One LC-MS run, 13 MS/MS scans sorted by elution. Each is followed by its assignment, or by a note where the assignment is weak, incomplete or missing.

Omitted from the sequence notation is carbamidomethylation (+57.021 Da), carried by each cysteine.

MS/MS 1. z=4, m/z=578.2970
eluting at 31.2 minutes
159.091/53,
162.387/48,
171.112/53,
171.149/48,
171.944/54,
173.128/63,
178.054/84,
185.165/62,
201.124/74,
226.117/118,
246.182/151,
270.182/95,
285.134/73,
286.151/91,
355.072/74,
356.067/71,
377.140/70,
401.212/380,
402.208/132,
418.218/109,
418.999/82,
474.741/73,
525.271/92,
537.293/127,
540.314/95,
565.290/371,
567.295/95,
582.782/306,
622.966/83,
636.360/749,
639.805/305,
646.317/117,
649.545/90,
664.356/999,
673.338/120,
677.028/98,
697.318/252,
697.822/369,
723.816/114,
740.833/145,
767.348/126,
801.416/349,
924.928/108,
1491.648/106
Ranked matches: {"RGFGFVHFTDNDSADKAVVVK via the M+1 peak": "near certain, 99%"}
Modified residues: none; Molecular formula: C104H157N29O31; Theoretical neutral mass: 2308.1600 Da; Share of listed intensity explained: 73%; Neutral mass: 2309.159 Da (M+1 peak)
Fragment assignments: 664.356 [b6], 636.360 [a6], 401.212 [b7^2], 565.290 [b5], 697.822 [b12^2 13C], 801.416 [b7], 582.782 [b10^2], 639.805 [b11^2], 697.318 [b12^2], 246.182 [y2], 740.833 [b13^2], 537.293 [a5], 767.348 [b14-H2O^2], 418.218 [b4], 924.928 [b17-NH3^2], 270.182 [int AVV], 525.271 [b9^2], 285.134 [int HF], 474.741 [b8^2], 173.128 [y3^2], 171.112 [int AV]

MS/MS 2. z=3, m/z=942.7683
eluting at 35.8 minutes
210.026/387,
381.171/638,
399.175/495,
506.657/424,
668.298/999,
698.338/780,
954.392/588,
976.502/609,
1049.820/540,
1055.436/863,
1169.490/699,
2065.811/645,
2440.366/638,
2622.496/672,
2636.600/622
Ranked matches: {"NFHWLIKDDVDTTANTGNDNTYDR via the M+1 peak": "very likely, 90%"}
Modified residues: none; Molecular formula: C121H177N35O44; Theoretical neutral mass: 2824.2689 Da; Share of listed intensity explained: 53%; Neutral mass: 2825.283 Da (M+1 peak)
Fragment assignments: 668.298 [y5], 1055.436 [y9], 698.338 [b5], 1169.490 [y10], 381.171 [b3-H2O], 954.392 [y8], 399.175 [b3]

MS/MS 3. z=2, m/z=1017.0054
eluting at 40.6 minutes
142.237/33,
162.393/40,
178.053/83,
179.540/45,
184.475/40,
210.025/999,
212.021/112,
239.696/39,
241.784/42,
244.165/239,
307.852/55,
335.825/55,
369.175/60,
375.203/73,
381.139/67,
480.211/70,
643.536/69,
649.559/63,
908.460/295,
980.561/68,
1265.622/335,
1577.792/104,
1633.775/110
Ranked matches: {"VGIEGPDVDIEGSGGFKMPK via the M+1 peak": "very likely, 90%"}
Modified residues: none; Molecular formula: C89H142N22O30S; Theoretical neutral mass: 2030.9983 Da; Share of listed intensity explained: 36%; Taxon: Salmo salar; Neutral mass: 2031.996 Da (M+1 peak)
Fragment assignments: 1265.622 [y12], 908.460 [y9], 244.165 [y2], 1633.775 [y16], 375.203 [y3], 369.175 [int GPDV]

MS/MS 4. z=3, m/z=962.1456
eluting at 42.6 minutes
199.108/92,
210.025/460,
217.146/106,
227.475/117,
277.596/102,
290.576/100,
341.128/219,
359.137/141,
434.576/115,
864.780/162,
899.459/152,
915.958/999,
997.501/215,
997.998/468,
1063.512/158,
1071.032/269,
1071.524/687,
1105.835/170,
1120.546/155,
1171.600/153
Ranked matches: {"AIPTCTVFYPSDGVSAERSVELAANTK via the M+1 peak": "toss-up, 60%", "something else": "toss-up, 40%"}
Neutral mass: 2883.415 Da (M+1 peak)
Fragment assignments: 915.958 [y18^2], 1071.524 [y20^2 13C], 997.998 [y19^2 13C], 1071.032 [y20^2], 341.128 [int PTC-H2O], 997.501 [y19^2], 1120.546 [y21^2], 359.137 [int PTC]

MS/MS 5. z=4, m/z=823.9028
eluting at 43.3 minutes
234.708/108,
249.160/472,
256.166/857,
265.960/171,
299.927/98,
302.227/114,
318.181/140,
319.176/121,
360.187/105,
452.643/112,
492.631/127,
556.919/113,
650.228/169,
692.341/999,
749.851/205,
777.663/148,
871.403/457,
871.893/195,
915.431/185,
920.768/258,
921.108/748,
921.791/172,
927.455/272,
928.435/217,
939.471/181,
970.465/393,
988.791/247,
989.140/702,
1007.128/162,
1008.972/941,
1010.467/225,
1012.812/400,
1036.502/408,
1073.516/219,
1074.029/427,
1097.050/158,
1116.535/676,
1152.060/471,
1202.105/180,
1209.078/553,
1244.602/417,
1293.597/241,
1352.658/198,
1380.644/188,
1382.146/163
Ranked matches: {"ALAAGFGTNANASKYLNQDFESLRSECLSR via the M+2 peak": "very likely, 90%"}
Modified residues: only the fixed ones; Molecular formula: C140H220N42O48S; Theoretical neutral mass: 3289.5786 Da; Share of listed intensity explained: 53%; Taxon: Salmo salar; Neutral mass: 3291.582 Da (M+2 peak)
Fragment assignments: 692.341 [y11^2], 1008.972 [y16^2], 256.166 [b3], 921.108 [y24^3 13C], 1116.535 [y18^2], 1209.078 [y20^2], 1152.060 [y19^2], 1244.602 [y21^2], 970.465 [b11-H2O], 927.455 [y15^2], 920.768 [y24^3], 988.791 [y26^3], 1010.467 [b28^3], 749.851 [y12^2], 1380.644 [y24^2]

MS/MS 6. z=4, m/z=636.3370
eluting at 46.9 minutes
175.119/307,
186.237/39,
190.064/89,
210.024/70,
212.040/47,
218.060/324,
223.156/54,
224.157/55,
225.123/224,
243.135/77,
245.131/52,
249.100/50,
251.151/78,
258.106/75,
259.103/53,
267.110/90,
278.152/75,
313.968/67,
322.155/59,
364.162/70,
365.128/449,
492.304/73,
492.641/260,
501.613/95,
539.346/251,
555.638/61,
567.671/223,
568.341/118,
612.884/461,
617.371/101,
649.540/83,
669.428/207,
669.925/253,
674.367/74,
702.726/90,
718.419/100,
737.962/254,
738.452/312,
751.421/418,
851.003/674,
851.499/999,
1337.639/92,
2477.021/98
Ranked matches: {"CGFAGSNFPEHIFPALVGRPVIR via the M+1 peak": "very likely, 90%"}
Modified residues: only the fixed ones; Molecular formula: C117H177N33O29S; Theoretical neutral mass: 2540.3111 Da; Share of listed intensity explained: 69%; Taxon: Salmo salar; Neutral mass: 2541.319 Da (M+1 peak)
Fragment assignments: 851.499 [y15^2 13C], 851.003 [y15^2], 612.884 [y11^2], 365.128 [b3], 218.060 [b2], 175.119 [y1], 492.641 [y13^3 13C], 737.962 [y13^2], 669.925 [y12^2 13C], 539.346 [y10^2], 567.671 [y15^3], 669.428 [y12^2], 702.726 [y19^3], 267.110 [int EH], 190.064 [a2], 251.151 [int HI], 492.304 [y13^3], 364.162 [int PEH], 223.156 [int HI-CO], 259.103 [int GSN], 249.100 [int EH-H2O]

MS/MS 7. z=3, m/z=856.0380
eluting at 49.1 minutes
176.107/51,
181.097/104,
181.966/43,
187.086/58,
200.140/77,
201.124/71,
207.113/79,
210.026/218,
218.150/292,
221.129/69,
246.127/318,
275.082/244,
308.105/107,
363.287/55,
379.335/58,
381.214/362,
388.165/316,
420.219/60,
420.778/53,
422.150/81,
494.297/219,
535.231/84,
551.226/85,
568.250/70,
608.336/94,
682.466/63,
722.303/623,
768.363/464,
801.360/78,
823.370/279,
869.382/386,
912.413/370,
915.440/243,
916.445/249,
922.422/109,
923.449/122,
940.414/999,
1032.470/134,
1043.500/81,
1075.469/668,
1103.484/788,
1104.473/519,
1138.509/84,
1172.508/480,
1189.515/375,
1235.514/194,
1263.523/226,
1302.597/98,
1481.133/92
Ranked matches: {"FTSRDDFAYCLNCFCNLYAK via the M+1 peak": "near certain, 99%"}
Modified residues: only the fixed ones; Molecular formula: C113H161N29O34S3; Theoretical neutral mass: 2564.0923 Da; Share of listed intensity explained: 67%; Taxon: Salmo salar; Neutral mass: 2565.092 Da (M+1 peak)
Fragment assignments: 940.414 [b8], 1103.484 [b9], 1075.469 [y8], 722.303 [b6], 768.363 [y6], 869.382 [b7], 1189.515 [y9], 381.214 [y3], 388.165 [int CLN], 218.150 [y2], 916.445 [y7 13C], 275.082 [int NC], 915.440 [y7], 1263.523 [b10], 494.297 [y4], 1235.514 [a10], 308.105 [int CF], 1302.597 [y10], 608.336 [y5], 551.226 [int YCLN], 535.231 [int LNCF], 422.150 [int NCF], 200.140 [y2-H2O], 201.124 [y2-NH3], 221.129 [a2]

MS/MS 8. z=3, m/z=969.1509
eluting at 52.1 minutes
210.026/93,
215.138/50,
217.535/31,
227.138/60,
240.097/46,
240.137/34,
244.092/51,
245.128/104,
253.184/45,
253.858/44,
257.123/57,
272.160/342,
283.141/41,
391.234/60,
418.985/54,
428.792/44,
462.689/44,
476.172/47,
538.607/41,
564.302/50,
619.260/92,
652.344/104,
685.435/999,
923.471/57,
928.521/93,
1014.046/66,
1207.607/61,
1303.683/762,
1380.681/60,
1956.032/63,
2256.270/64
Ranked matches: {"SALFYSNEVQQYAVPFMGADPSVVKR via the M+2 peak": "toss-up, 55%", "something else": "toss-up, 45%"}
Neutral mass: 2904.431 Da (M+2 peak)
Fragment assignments: 685.435 [y6], 1303.683 [y12], 272.160 [b3], 245.128 [int PF], 652.344 [y12^2], 928.521 [y9], 257.123 [int QQ], 244.092 [int NE]

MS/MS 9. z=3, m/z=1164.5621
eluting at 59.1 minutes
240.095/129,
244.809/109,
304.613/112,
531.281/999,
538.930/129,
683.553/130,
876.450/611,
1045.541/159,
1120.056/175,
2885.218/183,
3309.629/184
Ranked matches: {"FLQQ[+0.9840]DYETLLQGCLESGKLFQDPTFPAESK via the M+1 peak": "long shot, 20%", "FLQ[+0.9840]QDYETLLQGCLESGKLFQDPTFPAESK via the M+1 peak": "long shot, 15%", "FLQQDYETLLQGCLESGKLFQDPTFPAESK via the M+2 peak": "long shot, 10%", "FLQQDYETLLQ[+0.9840]GCLESGKLFQDPTFPAESK via the M+1 peak": "long shot, 5%", "something else": "toss-up, 50%"}
Either deamidation, or the instrument picked a heavier isotope.
Neutral mass: 3490.664 Da (M+1 peak)
Fragment assignments (first sequence): 531.281 [y5], 876.450 [y8], 1120.056 [y20^2]

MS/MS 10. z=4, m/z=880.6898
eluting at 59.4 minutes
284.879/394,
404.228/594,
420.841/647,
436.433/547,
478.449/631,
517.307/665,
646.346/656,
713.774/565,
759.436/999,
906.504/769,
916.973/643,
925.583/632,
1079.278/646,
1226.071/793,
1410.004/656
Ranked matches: {"FKAGHLEFIDITGRSDMSSLQDYFLEITGAR via the M+2 peak": "toss-up, 55%", "something else": "toss-up, 45%"}
Neutral mass: 3518.730 Da (M+2 peak)
Fragment assignments: 759.436 [y7], 906.504 [y8], 517.307 [y5], 646.346 [y6], 404.228 [b4]

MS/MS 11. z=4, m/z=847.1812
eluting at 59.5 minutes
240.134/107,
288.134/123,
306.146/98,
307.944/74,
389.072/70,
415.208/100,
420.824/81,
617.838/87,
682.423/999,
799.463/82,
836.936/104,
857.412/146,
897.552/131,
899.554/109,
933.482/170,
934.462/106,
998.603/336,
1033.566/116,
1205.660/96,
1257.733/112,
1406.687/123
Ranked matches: {"AFSMIIEKLEEDISSSMTNSTATSKPPVTLR via the M+2 peak": "long shot, 30%", "AFSMIIEKLEEDISSSMTN[+0.9840]STATSKPPVTLR via the M+1 peak": "long shot, 30%", "something else": "toss-up, 40%"}
Either deamidation, or the instrument picked a heavier isotope.
Neutral mass: 3384.696 Da (M+2 peak)
Fragment assignments (first sequence): 682.423 [y6], 998.603 [y9], 897.552 [y8], 288.134 [b3-H2O], 1406.687 [b12], 1033.566 [b9], 1257.733 [y12], 836.936 [y16-H2O^2], 306.146 [b3]

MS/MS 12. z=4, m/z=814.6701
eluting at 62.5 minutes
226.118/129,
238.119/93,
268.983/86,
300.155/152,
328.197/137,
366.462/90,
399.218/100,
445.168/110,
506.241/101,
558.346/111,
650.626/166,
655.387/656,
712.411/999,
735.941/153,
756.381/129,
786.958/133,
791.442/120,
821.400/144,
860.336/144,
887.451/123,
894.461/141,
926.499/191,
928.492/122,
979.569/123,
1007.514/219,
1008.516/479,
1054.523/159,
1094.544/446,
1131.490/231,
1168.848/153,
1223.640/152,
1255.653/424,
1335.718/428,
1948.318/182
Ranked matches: {"AVEVEPSASFLNTNDVFVLKSPTAMFVWR via the M+1 peak": "very likely, 85%", "something else": "long shot, 15%"}
Modified residues: none; Molecular formula: C150H228N36O43S; Theoretical neutral mass: 3253.6482 Da; Share of listed intensity explained: 32%; Taxon: Salmo salar; Neutral mass: 3254.651 Da (M+1 peak)
Fragment assignments: 1008.516 [y8 13C], 1094.544 [y9], 1335.718 [y11], 1007.514 [y8], 1054.523 [y18-NH3^2], 1223.640 [b23^2], 300.155 [b3], 791.442 [y13^2], 445.168 [int NTND], 399.218 [b4]

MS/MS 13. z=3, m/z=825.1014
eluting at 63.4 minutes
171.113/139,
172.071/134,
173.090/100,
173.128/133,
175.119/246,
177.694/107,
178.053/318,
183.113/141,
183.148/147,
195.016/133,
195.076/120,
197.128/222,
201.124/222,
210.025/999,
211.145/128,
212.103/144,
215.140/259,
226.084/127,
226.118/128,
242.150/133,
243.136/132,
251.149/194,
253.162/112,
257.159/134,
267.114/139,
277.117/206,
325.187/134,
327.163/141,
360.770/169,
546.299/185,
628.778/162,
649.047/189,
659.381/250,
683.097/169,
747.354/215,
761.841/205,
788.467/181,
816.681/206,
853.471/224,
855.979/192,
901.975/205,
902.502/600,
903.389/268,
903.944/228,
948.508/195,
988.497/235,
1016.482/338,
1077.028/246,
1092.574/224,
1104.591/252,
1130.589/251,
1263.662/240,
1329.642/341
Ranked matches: {"DYSRFYAIIAELQDKIQAATR via the M+1 peak": "very likely, 90%"}
Modified residues: none; Molecular formula: C111H174N30O34; Theoretical neutral mass: 2471.2809 Da; Share of listed intensity explained: 20%; Taxon: Salmo salar; Neutral mass: 2472.282 Da (M+1 peak)
Fragment assignments: 902.502 [y8], 1329.642 [b11], 1016.482 [b8], 903.389 [b7], 659.381 [y6], 175.119 [y1], 546.299 [y5]

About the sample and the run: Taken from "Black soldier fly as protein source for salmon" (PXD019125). Origin (species): Salmo salar. Sample details: material: skin mucus; time: 7 weeks of feeding. Digestion protease: trypsin. Instrument: Q Exactive, HCD.